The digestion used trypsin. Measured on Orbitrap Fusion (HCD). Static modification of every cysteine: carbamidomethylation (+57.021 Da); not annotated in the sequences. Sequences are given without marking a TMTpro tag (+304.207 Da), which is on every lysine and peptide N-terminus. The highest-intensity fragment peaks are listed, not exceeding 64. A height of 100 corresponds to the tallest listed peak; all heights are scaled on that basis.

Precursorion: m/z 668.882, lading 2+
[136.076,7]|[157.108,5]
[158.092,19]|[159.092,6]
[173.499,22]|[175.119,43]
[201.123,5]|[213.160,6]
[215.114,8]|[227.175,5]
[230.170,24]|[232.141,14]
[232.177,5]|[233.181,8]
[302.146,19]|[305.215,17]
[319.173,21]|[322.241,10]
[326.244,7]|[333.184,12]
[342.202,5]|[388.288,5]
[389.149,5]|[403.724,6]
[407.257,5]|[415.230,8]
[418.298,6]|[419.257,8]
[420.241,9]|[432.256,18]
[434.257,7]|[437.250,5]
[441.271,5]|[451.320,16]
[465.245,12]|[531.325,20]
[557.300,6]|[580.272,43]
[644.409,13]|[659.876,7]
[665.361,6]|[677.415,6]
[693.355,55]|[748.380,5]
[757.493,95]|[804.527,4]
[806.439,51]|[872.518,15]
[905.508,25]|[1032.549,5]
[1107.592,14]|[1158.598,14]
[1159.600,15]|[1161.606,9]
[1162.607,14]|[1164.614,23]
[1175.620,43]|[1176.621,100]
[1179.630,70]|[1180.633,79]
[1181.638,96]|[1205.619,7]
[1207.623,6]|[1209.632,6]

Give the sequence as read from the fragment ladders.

The precursor has m/z 668.882 and charge 2+, which gives a neutral mass of 1335.749 Da.

y series read C-terminus first; origin at water plus a proton (19.018):
y1 175.119: +156.101 = R
y2 232.141: +57.022 = G
y3 319.173: +87.032 = S
y4 432.256: +113.083 = L/I
y5 531.325: +99.069 = V
y6 644.409: +113.084 = L/I
y7 757.493: +113.084 = L/I
y8 872.518: +115.025 = D
End of the y ladder to MH+: 464.24 = C(+57.02) with the terminal +304.21

From the N-terminus, the b series, with one proton (1.007) as its origin:
b1 465.245: +464.238 = C(+57.02) with the terminal +304.21
b2 580.272: +115.027 = D
b3 693.355: +113.083 = L/I
b4 806.439: +113.084 = L/I
b5 905.508: +99.069 = V

We match the spectrum to CDIIVISGR, calculated mass 1335.751 Da. These steps cannot tell L from I.

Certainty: near certain
What each peak is: y1+ = 175.119, y2+ = 232.141, y3+ = 319.173, y4+ = 432.256, y5+ = 531.325, y6+ = 644.409, y7+ = 757.493, y8+ = 872.518, b1+ = 465.245, b2+ = 580.272, b3+ = 693.355, b4+ = 806.439, b5+ = 905.508, y1-H2O+ = 157.108, y1-NH3+ = 158.092, y2-NH3+ = 215.114, y3-NH3+ = 302.146, y4-NH3+ = 415.230, a1+ = 437.250, a3+ = 665.361, p-H2O++ = 659.876, internal IS = 201.123, internal IV = 213.160, internal II = 227.175, internal IIV = 326.244, internal DII = 342.202, internal DIIV = 441.271, tag ion = 305.215